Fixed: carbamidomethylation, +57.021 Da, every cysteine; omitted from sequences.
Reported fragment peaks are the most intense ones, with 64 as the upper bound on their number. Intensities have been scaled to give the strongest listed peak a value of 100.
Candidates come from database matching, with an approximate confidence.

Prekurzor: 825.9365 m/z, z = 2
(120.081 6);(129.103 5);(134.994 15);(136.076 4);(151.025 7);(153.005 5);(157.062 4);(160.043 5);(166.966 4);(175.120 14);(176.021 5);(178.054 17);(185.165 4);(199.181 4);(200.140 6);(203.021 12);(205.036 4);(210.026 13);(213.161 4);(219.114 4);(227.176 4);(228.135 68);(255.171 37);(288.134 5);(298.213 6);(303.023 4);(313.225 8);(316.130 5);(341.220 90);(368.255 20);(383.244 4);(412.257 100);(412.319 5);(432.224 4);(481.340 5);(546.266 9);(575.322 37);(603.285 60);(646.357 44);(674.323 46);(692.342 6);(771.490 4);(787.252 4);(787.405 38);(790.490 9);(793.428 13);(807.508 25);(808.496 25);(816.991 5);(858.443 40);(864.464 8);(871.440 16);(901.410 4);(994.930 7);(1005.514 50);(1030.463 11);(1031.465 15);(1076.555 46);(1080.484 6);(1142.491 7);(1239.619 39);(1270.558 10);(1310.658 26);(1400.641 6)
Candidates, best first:
1. [+43.0058]-ALLAYAFALAGNQER (confidence 0.90)
Modified residues: carbamylation on the N-terminus
Elemental formula: C74H115N21O22
Theoretical neutral mass: 1649.8526 Da
From protein: Alpha-2-macroglobulin (A2M, Q7SIH1)
Location: 1185-1199
Species: Bos taurus
Precursor neutral mass: 1649.858 Da
Order taken from the database: A1-L2, Q13-E14
Matched peaks: 120.081 = F immonium, 136.076 = Y immonium, 175.120 = y1, 199.181 = internal-LL-CO, 200.140 = a2, 219.114 = internal-AF, 227.176 = internal-LL, 228.135 = b2, 298.213 = internal-LLA, 313.225 = a3, 341.220 = b3, 412.257 = b4, 432.224 = y3, 546.266 = y4, 575.322 = b5, 603.285 = y5, 646.357 = b6, 674.323 = y6, 787.405 = y7, 793.428 = b7, 858.443 = y8, 864.464 = b8, 1005.514 = y9, 1076.555 = y10, 1239.619 = y11, 1310.658 = y12

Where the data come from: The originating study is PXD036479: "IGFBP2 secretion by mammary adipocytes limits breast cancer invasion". Sample species: Homo sapiens. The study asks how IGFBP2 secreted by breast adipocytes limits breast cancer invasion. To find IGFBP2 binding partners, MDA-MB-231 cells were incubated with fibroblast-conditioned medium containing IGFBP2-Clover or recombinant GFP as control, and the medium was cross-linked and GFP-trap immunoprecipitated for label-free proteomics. Experimental condition: material: conditioned medium; extract: GFP-trap immunoprecipitation after DTBP cross-linking. The protease used was trypsin. For these measurements the instrument was Q Exactive HF and fragmentation was done by HCD.